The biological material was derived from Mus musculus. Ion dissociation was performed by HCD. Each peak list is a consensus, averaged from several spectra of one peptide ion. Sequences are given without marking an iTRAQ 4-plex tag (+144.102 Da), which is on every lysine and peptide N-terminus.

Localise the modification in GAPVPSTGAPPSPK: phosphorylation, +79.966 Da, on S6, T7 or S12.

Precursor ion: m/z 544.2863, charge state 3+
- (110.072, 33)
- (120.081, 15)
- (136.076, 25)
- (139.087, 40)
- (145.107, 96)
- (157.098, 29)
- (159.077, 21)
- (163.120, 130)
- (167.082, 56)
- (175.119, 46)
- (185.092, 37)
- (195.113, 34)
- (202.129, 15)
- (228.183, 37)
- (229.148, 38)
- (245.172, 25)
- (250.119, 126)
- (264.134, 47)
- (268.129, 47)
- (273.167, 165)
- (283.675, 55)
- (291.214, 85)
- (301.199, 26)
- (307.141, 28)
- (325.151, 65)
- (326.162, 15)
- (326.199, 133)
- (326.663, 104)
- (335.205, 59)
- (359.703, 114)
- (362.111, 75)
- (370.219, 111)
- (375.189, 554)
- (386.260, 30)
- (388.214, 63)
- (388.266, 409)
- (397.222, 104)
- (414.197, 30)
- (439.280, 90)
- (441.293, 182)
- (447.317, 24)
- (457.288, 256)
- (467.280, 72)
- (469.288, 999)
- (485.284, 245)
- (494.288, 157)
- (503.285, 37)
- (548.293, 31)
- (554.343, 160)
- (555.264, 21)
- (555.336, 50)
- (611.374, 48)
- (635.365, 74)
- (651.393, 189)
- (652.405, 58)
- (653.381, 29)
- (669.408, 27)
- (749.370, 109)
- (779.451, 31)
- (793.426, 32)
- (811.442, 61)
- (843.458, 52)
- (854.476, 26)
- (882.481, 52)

The signal assigned to y4++ at 326.663, y5++ at 375.189 and y5+ at 749.370 is compatible with S12 and not with T7. It is S12, and not S6, that fits y4++ at 326.663, y5++ at 375.189 and y5+ at 749.370. The peptide is GAPVPSTGAPPS[Phospho]PK, with the modification on S12.

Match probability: 99%
Peak annotations:
m/z 291.214: y1+
m/z 388.266: y2+
m/z 555.264: y3+
m/z 326.663: y4++
m/z 749.370: y5+
m/z 375.189: y5++
m/z 202.129: b1+
m/z 273.167: b2+
m/z 370.219: b3+
m/z 469.288: b4+
m/z 653.381: b6+
m/z 811.442: b8+
m/z 882.481: b9+
m/z 457.288: y3-H3PO4+
m/z 229.148: y3-H3PO4++
m/z 554.343: y4-H3PO4+
m/z 651.393: y5-H3PO4+
m/z 326.199: y5-H3PO4++
m/z 779.451: y7-H3PO4+
m/z 635.365: b6-H2O+
m/z 793.426: b8-H2O+
m/z 245.172: a2+
m/z 441.293: a4+
m/z 854.476: a9+
m/z 157.098: int PS-CO
m/z 159.077: int TG
m/z 167.082: int PS-H2O
m/z 185.092: int PS
m/z 195.113: int PP
m/z 362.111: int PPS[Phospho]
m/z 414.197: int PSTGA
m/z 145.107: cleaved tag
m/z 652.405: y5-H3PO4+ iso1